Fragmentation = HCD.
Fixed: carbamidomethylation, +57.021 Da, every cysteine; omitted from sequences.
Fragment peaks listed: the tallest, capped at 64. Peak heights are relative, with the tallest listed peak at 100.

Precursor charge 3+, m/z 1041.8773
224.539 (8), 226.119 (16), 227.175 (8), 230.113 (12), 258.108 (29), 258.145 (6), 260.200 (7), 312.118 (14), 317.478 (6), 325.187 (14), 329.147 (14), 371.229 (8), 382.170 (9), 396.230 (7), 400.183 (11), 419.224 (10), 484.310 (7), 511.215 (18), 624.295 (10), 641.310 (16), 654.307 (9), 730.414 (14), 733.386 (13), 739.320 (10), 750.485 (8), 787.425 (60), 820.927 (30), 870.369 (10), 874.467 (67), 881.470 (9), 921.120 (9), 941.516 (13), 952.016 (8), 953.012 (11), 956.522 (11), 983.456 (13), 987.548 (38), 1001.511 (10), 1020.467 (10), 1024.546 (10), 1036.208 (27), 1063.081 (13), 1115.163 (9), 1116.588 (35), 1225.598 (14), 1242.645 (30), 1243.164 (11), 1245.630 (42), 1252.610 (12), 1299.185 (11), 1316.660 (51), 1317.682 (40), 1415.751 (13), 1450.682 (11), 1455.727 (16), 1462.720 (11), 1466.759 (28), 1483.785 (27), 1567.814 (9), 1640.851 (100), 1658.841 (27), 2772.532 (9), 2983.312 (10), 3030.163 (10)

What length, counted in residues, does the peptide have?
29 residues long.

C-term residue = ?
Lysine, i.e. K.

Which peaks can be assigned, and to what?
{"PQ internal": 226.12, "LL internal": 227.18, "a2+": 230.11, "b2+": 258.11, "EK internal": 258.15, "b3-NH3+": 312.12, "PQV internal": 325.19, "b3+": 329.15, "LEK internal": 371.23, "b4-H2O+": 382.17, "b4+": 400.18, "y4+": 419.22, "LLEK internal": 484.31, "b5-NH3+": 511.22, "b6-NH3+": 624.30, "PQVAEE internal": 654.31, "y7+": 730.41, "b13-H2O++": 733.39, "b7-NH3+": 739.32, "y8+": 787.43, "y16++": 820.93, "b8-NH3+": 870.37, "y9+": 874.47, "y18++": 941.52, "b9-NH3+": 983.46, "y10+": 987.55, "parent-NH3+++": 1036.21, "y11+": 1116.59, "y12+": 1245.63, "y13+": 1316.66, "y14+": 1415.75, "b13-NH3+": 1466.76, "b13+": 1483.79, "y16+": 1640.85}

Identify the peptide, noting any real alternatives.
QEAAQLDMLLEKLPQVAEEISGPLTSANK (confidence 99%)

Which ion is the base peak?
The ion observed at m/z 1640.851 is y16+. It represents the last 16 residues (PQVAEEISGPLTSANK), charge 1+.

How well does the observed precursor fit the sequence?
Error in ppm: -2.2 (calculated m/z 1041.8796).

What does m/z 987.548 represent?
m/z: 987.548 | Ion: y10+ | Description: the last 10 residues (ISGPLTSANK), charge 1+

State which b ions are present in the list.
b2, b3, b4 and b13.